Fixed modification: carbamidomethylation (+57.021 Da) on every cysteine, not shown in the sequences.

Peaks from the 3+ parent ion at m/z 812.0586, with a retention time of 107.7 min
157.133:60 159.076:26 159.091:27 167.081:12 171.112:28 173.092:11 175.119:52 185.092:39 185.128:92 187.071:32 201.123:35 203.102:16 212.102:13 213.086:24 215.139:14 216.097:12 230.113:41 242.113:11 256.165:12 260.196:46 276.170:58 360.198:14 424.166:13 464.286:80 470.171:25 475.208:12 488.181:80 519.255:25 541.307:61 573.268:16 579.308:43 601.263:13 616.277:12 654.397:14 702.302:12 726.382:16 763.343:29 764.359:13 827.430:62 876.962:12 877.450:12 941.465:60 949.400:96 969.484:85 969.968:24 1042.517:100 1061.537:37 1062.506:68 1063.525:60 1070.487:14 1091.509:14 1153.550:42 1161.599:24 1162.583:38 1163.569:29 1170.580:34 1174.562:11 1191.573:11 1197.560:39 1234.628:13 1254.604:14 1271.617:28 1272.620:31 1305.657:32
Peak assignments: 1042.517 y9, 949.400 b9, 488.181 int PGSMD, 464.286 y4, 827.430 y7, 941.465 y8, 260.196 y2, 579.308 y5, 1153.550 y10-NH3, 1170.580 y10, 187.071 b2, 1272.620 y11 isotope, 1271.617 y11, 159.076 a2, 573.268 b11-H2O++, 726.382 y6, 1254.604 y11-NH3, 601.263 int PGSMDI, 475.208 b9++, 242.113 int PGS
Candidates, best first:
  ADFKPGSMDITTQTNTFDGFIK, very strong
Monoisotopic mass: 2433.1522 Da
Explained intensity: 40%
Protein: Cytochrome c oxidase, subunit IV domain protein (SPO0303, Q5LX95)
Residues: 2-23
Protein's organism: Ruegeria pomeroyi
Measured neutral mass: 2433.154 Da
Stretches of unproven order: A1-D2, F3-D9, I10-T11, G19-F20, I21-K22

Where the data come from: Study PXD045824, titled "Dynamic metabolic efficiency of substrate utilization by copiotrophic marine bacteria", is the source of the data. The study covers Alteromonas macleodii and Ruegeria pomeroyi DSS-3. The sample: strain: DSS-3; material: cells; medium: acetate. Proteins were cut into peptides with trypsin. Run on Orbitrap Fusion.